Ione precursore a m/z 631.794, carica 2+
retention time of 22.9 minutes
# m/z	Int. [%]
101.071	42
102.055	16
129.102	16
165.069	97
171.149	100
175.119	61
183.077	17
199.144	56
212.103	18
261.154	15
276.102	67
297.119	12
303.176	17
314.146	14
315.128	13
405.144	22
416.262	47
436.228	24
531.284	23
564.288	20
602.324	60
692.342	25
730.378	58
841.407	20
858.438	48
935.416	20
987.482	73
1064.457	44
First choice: M(+15.99)QEQQADLQR (very strong, 99%)
Formula: C49H83N17O20S | Theoretical neutral mass: 1261.5721 Da | Cleavages seen: 8 of 9 | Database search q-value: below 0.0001 | Organism: Homo sapiens | Neutral mass: 1261.573 Da
Fragment annotation: y1 (175.12), y2 (303.18), y3 (416.26), y4 (531.28), y5 (602.32), y6 (730.38), y7 (858.44), y8 (987.48), b2 (276.10), b3 (405.14), y7-NH3 (841.41), b2-CH4SO (212.10), internal QAD (315.13), immonium Q (101.07), immonium E (102.06)

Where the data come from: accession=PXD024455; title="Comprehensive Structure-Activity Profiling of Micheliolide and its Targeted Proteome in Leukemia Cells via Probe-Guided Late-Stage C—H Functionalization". Taxonomy: Homo sapiens. Peptides were generated by digestion with trypsin. Measured on Q Exactive Plus (HCD).